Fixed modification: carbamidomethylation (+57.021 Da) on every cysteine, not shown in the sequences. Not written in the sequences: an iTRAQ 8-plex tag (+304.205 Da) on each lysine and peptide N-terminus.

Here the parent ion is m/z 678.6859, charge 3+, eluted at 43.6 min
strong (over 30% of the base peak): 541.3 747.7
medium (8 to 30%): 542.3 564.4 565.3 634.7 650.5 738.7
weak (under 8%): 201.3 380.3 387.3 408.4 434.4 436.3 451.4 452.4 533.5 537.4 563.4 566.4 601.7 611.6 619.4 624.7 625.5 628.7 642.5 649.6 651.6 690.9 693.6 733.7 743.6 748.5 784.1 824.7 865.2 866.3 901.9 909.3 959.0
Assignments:
541.3 y6
542.3 y6 13C
738.7 b12-18(2+)
747.7 b12(2+)
824.7 b14(2+)
901.9 b16(2+)
Potential peptides:
1) LSPEPEAAHGSIPGPGVD	0.45
2) something unlisted	0.55
Neutral mass: 2033.036 Da

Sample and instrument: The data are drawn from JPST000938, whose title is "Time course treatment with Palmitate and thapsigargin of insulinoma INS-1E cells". Sample from Rattus rattus. The sample: material: INS-1E insulinoma cells; strain: INS-1E. The peptides result from digestion with trypsin. Instrument: LTQ Orbitrap Velos; fragmentation: CID. MS2 resolution: low (0.5 m/z tolerance).